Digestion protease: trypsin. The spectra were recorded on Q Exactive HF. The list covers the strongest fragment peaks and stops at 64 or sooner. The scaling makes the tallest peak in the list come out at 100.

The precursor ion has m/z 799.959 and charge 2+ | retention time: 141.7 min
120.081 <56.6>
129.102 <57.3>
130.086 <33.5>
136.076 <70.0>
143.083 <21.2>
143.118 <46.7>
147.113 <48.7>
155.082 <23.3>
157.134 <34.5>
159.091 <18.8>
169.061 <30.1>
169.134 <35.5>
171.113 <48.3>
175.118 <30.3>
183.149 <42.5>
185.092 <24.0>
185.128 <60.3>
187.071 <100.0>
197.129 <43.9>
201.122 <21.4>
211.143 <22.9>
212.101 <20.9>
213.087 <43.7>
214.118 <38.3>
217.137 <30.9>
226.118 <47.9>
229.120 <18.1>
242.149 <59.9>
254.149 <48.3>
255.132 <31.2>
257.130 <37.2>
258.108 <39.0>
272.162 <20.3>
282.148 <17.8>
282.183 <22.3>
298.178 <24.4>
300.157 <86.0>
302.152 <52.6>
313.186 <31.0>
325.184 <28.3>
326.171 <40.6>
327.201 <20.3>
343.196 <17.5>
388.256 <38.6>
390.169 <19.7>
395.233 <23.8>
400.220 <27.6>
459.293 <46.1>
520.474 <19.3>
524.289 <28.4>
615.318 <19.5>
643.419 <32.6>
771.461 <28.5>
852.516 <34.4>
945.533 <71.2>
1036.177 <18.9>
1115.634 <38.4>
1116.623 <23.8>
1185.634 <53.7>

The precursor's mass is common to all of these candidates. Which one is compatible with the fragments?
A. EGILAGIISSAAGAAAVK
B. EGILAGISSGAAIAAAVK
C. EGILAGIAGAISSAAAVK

B. Matched b and y ions: 7 for A, 9 for B and 7 for C.

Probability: 99%
Assignments: y1 = 147.113 | y4 = 388.256 | y5 = 459.293 | y7 = 643.419 | y9 = 771.461 | y11 = 945.533 | y13 = 1115.634 | b2 = 187.071 | b3 = 300.157 | y1-18 = 129.102 | y1-17 = 130.086 | b2-18 = 169.061 | b3-18 = 282.148 | b4-18 = 395.233 | a3 = 272.162 | internal-AAA = 214.118 | internal-LAG = 242.149 | internal-GAAI = 313.186 | internal-AAIA = 327.201